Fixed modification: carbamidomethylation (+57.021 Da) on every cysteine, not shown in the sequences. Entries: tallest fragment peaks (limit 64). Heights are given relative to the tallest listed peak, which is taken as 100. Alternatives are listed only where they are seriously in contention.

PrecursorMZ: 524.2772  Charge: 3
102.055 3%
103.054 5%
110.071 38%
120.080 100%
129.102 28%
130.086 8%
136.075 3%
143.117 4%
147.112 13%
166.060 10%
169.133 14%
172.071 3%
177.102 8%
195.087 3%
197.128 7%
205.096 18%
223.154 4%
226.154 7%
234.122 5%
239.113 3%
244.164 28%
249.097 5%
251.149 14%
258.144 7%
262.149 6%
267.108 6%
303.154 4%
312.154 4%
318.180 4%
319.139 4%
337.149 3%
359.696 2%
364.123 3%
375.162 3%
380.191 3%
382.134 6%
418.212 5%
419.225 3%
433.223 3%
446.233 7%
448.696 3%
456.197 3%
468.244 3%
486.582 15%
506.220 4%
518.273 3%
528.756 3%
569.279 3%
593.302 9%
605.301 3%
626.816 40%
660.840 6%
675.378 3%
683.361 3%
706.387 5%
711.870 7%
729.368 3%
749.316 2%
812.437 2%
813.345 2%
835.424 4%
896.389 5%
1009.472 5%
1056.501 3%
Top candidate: IHEDKLEIFGNQK
Confidence: 99%
Modified residues: none; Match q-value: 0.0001
Marked peaks:
  147.112 y1
  446.233 y4
  593.302 y5
  706.387 y6
  835.424 y7
  418.212 y7++
  660.840 y11++
  729.368 y12++
  486.582 y12+++
  251.149 b2
  380.191 b3
  433.223 b7++
  129.102 y1-H2O
  130.086 y1-NH3
  258.144 y2-NH3
  605.301 b5-H2O
  303.154 b5-H2O++
  359.696 b6-H2O++
  223.154 a2
  518.273 precursor-H2O+++
  172.071 int(GN)
  177.102 int(FG-CO)
  205.096 int(FG)
  239.113 int(HE-CO)
  249.097 int(HE-H2O)
  267.108 int(HE)
  318.180 int(IFG)
  319.139 int(FGN)
  364.123 int(HED-H2O)
  382.134 int(HED)
  102.055 imm(E)
  110.071 imm(H)
  120.080 imm(F)

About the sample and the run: The sample material stems from Brugia malayi. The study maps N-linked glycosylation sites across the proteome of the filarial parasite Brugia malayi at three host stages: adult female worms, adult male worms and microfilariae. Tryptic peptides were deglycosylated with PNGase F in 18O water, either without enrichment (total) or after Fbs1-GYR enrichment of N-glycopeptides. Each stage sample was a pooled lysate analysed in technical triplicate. The sample: material: whole worms; time: adult male; treatment: PNGase F deglycosylation in 18O water; extract: total tryptic peptides (no enrichment). The peptides result from digestion with trypsin. Instrument | Q Exactive.